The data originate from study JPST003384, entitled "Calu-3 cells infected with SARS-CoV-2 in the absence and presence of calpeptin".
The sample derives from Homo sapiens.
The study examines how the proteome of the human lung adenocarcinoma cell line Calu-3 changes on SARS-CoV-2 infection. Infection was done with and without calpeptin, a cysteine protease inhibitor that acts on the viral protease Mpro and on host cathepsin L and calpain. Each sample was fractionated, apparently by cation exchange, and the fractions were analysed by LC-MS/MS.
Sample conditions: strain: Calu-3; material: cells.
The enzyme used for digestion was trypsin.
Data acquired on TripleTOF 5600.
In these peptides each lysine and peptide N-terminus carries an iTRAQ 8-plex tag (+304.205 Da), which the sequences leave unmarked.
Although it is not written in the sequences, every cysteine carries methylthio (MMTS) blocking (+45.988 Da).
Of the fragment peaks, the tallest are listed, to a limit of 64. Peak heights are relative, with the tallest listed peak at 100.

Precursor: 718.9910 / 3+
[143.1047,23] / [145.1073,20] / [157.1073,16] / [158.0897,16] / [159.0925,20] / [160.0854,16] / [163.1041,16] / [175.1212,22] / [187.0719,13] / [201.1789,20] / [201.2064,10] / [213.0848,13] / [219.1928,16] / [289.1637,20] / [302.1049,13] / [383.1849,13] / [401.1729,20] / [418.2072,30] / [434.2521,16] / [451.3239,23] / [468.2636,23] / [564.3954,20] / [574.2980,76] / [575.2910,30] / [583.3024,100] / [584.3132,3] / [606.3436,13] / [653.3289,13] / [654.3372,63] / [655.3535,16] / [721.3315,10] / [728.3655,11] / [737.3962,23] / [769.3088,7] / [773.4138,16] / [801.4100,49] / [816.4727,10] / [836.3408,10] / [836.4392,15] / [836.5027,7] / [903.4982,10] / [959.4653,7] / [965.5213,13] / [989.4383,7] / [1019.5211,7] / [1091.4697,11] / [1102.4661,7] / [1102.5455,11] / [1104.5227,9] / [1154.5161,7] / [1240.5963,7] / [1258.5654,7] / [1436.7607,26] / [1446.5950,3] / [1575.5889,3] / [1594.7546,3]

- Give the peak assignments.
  [(157.1073, "y1-H2O"), (158.0897, "y1-NH3"), (175.1212, "y1"), (187.0719, "internal DA"), (289.1637, "y2"), (401.1729, "y3-NH3"), (418.2072, "y3"), (574.2980, "y5"), (583.3024, "b2"), (654.3372, "b3"), (721.3315, "y6"), (773.4138, "a4"), (801.4100, "b4"), (1258.5654, "b9-H2O")]

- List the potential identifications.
  YDAFGEDSSSAM[+15.9949]GVENR
Match confidence: high, 99%

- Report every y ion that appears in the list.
  y1, y2, y3, y5 and y6.

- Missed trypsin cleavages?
  None were missed.